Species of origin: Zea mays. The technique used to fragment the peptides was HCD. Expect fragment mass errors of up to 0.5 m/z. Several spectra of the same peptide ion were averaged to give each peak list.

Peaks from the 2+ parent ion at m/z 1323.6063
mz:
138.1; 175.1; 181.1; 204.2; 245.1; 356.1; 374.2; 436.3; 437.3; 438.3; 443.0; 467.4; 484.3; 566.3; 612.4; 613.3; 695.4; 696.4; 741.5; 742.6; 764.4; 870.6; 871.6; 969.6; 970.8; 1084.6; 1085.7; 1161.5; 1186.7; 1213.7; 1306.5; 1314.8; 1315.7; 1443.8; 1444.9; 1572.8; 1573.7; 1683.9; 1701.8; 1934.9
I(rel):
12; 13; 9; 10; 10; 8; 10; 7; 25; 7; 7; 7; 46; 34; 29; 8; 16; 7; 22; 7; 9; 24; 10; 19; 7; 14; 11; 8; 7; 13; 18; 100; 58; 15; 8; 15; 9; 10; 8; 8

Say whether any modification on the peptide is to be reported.
No, none to report.

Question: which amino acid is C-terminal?
Arginine, R.

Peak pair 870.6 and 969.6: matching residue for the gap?
It works out to 99.0, which fits valine (V) (residue mass 99.1).

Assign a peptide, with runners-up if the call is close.
QPIDEESFQEETEDVEEQPLVR
Posterior probability: 99%
Other candidates: none close

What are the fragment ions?
484.3 -> y4, 566.3 -> b5-NH3, 612.4 -> y5, 437.3 -> b4-NH3, 870.6 -> y7, 741.5 -> y6, 969.6 -> y8, 695.4 -> b6-NH3, 1572.8 -> y13, 1443.8 -> y12, 1084.6 -> y9, 175.1 -> y1, 1213.7 -> y10, 1085.7 -> y9 iso1, 871.6 -> y7 iso1, 1683.9 -> y14-NH3, 1573.7 -> y13 iso1, 1934.9 -> y16, 1444.9 -> y12 iso1, 613.3 -> y5 iso1, 970.8 -> y8 iso1, 467.4 -> y4-NH3, 436.3 -> b4-H2O, 438.3 -> b4-NH3 iso1, 1186.7 -> b10-NH3, 696.4 -> b6-NH3 iso1, 742.6 -> y6 iso1

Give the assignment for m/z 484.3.
At m/z 484.3: y4, corresponding to the last 4 residues (PLVR), charge 1+.